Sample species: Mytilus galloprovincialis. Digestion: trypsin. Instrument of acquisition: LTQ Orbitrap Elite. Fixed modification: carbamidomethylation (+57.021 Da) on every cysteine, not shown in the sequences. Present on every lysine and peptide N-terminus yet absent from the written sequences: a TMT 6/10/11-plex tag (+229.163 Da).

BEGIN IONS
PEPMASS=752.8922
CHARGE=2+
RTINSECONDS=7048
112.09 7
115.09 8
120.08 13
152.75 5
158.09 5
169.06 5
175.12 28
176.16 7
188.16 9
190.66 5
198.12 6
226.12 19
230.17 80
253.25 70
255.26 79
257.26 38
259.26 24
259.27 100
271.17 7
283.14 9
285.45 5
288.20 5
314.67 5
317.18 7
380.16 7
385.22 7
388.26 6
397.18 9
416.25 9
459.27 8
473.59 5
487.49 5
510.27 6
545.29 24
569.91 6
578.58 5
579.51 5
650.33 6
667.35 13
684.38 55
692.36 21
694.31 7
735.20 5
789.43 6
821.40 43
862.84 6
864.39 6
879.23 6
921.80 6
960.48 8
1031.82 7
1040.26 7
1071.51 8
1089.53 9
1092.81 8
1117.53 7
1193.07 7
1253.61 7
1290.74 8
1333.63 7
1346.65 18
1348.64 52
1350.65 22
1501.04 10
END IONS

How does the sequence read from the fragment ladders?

The neutral mass is 1503.770 Da for the 2+ precursor at m/z 752.8922.

y series, C-terminal residue first, counted from water plus a proton (19.018):
y1 175.12: +156.10 = R
y2 288.20: +113.08 = L/I
y4 459.27: +171.07 = a gap that could be G + N
y6 684.38: +225.11 = a gap that could be P + Q
y8 960.48: +276.10 = a gap that could be E + F
y9 1089.53: +129.05 = E
MH+ exceeds the last y ion by 415.25, corresponding to W with the terminal +229.16

b-ion ladder, read starting at the N-terminus, from a single proton (1.007):
b1 416.25: +415.24 = W with the terminal +229.16
b2 545.29: +129.04 = E
b3 692.36: +147.07 = F
b4 821.40: +129.04 = E

Result: WEFE[225.11][171.07]LR, incomplete where a mass is shown. Each L may be isoleucine.

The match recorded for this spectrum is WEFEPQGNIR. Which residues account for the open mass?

225.11: PQ, 225.111 by calculation
171.07: GN, 171.064 by calculation
Peptide mass: 1503.767 Da (calculated).

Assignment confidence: 0.99
Assignments:
immonium R-NH3	112.09
immonium F	120.08
y1-NH3	158.09
y1	175.12
tag ion	230.17
y2-NH3	271.17
internal PQG	283.14
y2	288.20
y3-NH3	385.22
a1	388.26
internal PQGN	397.18
b1	416.25
y4	459.27
internal PQGNI	510.27
b2	545.29
y6-NH3	667.35
y6	684.38
b3	692.36
b4	821.40
y8	960.48
y9-H2O	1071.51
y9	1089.53